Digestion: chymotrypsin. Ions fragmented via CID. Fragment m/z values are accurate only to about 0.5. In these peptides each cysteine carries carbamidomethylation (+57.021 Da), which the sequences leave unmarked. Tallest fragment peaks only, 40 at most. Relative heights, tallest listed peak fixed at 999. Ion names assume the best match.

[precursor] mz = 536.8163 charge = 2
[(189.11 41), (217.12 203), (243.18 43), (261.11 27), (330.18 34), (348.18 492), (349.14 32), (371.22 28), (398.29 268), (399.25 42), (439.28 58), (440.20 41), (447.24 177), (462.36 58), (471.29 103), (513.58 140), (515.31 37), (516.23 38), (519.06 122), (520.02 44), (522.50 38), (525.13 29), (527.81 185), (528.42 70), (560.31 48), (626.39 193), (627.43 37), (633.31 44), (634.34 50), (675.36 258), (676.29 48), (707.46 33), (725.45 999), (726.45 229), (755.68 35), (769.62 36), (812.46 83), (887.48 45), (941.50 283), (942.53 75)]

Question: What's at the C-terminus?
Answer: Leucine or isoleucine (L/I)

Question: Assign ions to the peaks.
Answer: {"b7": 725.45, "y3": 348.18, "b9": 941.50, "b4": 398.29, "y6": 675.36, "b7 isotope": 726.45, "b6": 626.39, "precursor-H2O^2+": 527.81, "y4": 447.24, "b9^2+": 471.29, "b8": 812.46, "b9 isotope": 942.53, "y5": 560.31, "y6 isotope": 676.29, "y8": 887.48, "y2-H2O": 243.18, "b4 isotope": 399.25, "b6 isotope": 627.43, "y3-H2O": 330.18, "b7-H2O": 707.46, "y2": 261.11}

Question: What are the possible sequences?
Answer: GKIVDLVSEL [almost certain]